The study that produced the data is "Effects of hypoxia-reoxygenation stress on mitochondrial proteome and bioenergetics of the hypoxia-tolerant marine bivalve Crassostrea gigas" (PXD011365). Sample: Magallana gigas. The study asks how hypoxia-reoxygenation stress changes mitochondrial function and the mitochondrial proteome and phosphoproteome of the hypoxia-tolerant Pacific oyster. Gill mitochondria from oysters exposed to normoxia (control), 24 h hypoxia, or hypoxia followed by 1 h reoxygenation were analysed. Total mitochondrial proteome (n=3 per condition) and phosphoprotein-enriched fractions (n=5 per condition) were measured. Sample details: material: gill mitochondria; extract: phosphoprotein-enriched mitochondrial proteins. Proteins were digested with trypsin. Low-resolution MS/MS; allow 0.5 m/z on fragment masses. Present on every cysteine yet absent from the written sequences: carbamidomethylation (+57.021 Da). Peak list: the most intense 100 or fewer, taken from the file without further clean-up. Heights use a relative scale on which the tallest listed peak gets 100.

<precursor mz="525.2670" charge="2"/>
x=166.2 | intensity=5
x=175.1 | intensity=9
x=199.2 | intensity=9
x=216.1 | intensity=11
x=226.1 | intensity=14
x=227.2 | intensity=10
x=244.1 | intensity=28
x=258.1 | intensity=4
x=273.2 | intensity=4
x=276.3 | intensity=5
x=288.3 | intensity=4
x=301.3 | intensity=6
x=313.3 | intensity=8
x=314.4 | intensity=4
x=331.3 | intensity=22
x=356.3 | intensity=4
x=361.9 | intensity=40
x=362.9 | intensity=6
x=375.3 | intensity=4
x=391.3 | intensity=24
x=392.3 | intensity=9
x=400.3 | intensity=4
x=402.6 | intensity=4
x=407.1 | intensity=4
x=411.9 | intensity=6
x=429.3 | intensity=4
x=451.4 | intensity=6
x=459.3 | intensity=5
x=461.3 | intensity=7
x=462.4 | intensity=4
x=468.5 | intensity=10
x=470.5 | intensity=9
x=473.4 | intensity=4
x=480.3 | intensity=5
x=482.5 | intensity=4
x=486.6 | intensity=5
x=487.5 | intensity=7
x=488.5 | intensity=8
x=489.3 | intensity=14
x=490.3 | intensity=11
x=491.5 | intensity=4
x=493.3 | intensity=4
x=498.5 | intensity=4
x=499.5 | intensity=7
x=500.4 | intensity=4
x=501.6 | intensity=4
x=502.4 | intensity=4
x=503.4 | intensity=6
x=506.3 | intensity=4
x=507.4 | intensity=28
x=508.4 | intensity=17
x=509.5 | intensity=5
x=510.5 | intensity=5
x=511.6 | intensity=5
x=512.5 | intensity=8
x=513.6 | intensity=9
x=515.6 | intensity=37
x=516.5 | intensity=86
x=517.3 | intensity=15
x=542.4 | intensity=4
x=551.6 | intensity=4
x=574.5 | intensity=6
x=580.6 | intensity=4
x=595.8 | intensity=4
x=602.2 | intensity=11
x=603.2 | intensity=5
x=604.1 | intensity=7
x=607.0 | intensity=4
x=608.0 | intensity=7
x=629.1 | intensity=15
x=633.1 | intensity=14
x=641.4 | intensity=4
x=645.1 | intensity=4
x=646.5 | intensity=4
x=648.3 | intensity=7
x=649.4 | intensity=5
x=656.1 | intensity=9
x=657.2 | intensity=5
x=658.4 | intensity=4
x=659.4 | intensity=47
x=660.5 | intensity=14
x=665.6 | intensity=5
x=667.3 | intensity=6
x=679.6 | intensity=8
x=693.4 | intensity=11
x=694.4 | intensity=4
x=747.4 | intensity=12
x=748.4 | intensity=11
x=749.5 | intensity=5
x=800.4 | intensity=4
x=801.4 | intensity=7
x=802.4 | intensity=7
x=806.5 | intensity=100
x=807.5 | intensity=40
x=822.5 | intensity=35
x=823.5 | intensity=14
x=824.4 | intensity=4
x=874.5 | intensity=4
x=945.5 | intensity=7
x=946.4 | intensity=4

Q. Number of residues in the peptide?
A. 9 residues long.

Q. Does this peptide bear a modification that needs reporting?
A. The answer is no.

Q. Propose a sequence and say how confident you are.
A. NEFGNLVEK
Certainty: 99%

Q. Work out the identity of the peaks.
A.
216.1 a2
226.1 b2-H2O
244.1 b2
276.3 y2
375.3 y3
391.3 b3
392.3 b3 iso1
468.5 y8(2+)
488.5 y4
516.5 precursor-H2O(2+)
641.4 y6-H2O
659.4 y6
660.5 y6 iso1
806.5 y7
807.5 y7 iso1

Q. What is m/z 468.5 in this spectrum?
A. m/z 468.5: y8(2+), the last 8 residues (EFGNLVEK), charge 2+.

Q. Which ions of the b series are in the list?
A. b2 and b3.